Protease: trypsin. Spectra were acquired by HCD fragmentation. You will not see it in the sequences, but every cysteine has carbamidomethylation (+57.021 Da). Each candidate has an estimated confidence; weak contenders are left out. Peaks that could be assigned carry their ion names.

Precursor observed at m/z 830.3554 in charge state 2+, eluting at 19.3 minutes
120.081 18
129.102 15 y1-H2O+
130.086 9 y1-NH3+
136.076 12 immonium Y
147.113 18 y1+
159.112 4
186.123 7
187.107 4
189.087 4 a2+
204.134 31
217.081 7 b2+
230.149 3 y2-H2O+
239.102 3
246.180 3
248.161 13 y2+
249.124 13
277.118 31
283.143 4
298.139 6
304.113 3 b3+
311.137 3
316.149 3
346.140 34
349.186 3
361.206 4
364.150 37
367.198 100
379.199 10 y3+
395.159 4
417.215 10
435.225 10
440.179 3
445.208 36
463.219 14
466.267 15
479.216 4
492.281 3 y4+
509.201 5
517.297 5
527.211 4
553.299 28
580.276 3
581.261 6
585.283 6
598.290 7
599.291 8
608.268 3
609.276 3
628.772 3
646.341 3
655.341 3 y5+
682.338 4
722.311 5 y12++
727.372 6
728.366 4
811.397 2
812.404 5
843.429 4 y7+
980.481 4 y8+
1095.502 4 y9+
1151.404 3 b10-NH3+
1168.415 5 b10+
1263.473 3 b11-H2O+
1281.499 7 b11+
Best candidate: TDSTCN[+0.9840]HSTYIMTK, 99%
PTMs: deamidation on N6 | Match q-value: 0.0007 | Observed mass: 1658.696 Da | Residues the ladder does not order: T1-D2, T4-C5, S8-T9